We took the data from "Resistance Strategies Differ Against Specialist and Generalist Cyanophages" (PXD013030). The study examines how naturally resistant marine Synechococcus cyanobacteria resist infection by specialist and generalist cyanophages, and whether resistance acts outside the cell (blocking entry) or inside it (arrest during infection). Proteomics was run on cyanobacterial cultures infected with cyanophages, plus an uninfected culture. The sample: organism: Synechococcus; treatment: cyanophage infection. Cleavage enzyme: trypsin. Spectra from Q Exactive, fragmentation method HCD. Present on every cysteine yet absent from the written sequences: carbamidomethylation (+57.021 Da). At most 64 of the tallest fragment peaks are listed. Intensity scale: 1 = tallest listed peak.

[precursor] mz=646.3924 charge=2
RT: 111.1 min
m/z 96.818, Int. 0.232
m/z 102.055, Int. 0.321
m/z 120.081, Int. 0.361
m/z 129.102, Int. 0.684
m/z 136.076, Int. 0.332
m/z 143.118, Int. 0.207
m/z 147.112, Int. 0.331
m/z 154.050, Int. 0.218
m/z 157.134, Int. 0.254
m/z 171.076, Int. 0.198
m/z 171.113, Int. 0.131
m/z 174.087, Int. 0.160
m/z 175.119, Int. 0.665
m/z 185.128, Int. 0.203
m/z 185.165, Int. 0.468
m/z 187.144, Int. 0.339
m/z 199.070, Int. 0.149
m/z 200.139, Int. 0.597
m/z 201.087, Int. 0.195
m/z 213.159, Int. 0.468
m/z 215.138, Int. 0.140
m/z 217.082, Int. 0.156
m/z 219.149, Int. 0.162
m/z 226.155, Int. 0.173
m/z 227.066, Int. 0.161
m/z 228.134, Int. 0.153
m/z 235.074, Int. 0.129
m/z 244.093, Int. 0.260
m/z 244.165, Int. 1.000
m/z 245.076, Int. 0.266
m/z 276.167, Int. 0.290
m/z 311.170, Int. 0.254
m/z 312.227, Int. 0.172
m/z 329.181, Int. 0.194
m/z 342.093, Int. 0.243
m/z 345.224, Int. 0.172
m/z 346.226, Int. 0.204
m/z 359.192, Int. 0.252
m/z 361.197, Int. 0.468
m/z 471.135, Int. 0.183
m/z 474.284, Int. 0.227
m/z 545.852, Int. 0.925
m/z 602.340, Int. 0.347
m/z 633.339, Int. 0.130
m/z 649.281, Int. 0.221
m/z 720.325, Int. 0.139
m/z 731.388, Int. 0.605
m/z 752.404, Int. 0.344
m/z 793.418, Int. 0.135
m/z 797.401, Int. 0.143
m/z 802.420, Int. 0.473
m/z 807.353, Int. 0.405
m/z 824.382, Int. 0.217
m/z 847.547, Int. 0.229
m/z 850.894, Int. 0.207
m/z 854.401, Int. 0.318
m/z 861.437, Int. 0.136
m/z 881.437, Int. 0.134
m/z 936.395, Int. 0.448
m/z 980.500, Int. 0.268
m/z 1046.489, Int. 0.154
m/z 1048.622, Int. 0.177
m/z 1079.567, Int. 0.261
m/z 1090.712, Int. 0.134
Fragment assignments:
y2: 244.165
y10++: 545.852
y1-H2O: 129.102
y1: 147.112
b10: 1048.622
y2-H2O: 226.155
a2: 174.087
y10: 1090.712
Candidates:
1. NSPLNLKPAIPK [90%]
Mods: none; Elemental formula: C59H102N16O16; Error: +3.3 ppm; Matched intensity: 20%; Backbone bonds with an ion: 3 of 11; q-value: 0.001; Order taken from the database: N1-S2, P3-I10
Probably co-isolated: EDDEAEQIWR, charge 2, m/z 645.78; its peaks: y1 175.119, b2 245.076, y2 361.197, y3 474.284, y4 602.340, y5 731.388, y6 802.420, y8 1046.489